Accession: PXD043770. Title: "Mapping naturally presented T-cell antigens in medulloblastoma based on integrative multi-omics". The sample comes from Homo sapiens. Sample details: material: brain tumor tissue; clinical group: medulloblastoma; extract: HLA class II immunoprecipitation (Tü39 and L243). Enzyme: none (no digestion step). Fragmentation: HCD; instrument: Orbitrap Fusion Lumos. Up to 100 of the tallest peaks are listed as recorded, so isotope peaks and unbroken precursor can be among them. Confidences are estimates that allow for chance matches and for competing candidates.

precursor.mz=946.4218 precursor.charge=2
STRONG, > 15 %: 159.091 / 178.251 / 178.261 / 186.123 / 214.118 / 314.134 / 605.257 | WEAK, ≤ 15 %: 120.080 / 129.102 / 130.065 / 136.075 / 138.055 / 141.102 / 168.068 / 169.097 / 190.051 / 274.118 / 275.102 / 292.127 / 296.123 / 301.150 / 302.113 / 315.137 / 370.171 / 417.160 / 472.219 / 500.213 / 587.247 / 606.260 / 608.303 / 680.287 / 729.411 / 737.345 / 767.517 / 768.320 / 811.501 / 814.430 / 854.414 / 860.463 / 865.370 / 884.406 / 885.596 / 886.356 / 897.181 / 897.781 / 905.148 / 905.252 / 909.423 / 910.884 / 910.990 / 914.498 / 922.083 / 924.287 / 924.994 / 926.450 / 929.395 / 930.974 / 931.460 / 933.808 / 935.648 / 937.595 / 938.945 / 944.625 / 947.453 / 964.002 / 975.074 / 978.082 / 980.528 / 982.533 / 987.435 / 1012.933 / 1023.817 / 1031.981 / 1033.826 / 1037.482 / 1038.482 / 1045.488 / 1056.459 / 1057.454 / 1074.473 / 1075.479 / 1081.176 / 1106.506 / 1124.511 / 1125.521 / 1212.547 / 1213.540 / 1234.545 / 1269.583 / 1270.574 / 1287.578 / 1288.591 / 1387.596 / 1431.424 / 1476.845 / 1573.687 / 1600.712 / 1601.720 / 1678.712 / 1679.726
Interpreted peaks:
y2 +WS: 292.127
y5 +PTD: 605.257
y6 +Y: 768.320
y10: 1212.547
y14: 1678.712
b2 +NV: 214.118
b3 +S: 301.150
b6 +SYE: 680.287
b8 +KT: 909.423
b9 +Q: 1037.482
b10 +S: 1124.511
b11 +Y: 1287.578
b14 +PTD: 1600.712
y2-H2O: 274.118
y5-H2O: 587.247
y13-H2O: 1573.687
b4-H2O: 370.171
b10-H2O: 1106.506
b11-H2O: 1269.583
a2: 186.123
internal-PTD-H2O: 296.123
internal-PTD: 314.134
internal-PTDW: 500.213
Imm-Y: 136.075
Imm-W: 159.091
internal-PTD isotope: 315.137
y5 isotope: 606.260
b9 isotope: 1038.482
b10 isotope: 1125.521
b11 isotope: 1288.591
b14 isotope: 1601.720
y14 isotope: 1679.726
Best match: NVSSYEKTQSYPTDWS
Chance of being right: 0.99
Mods: none | Molecular formula: C83H118N20O31 | Monoisotopic mass: 1890.8272 Da | Precursor mass error: +1.0 ppm | Protein match: Protein kinase C and casein kinase substrate in neurons protein 2 (PACSIN2, Q9UNF0) | Precursor neutral mass: 1890.829 Da | Residues whose order the peaks leave open: N1-V2, S4-E6, K7-T8, P12-D14, W15-S16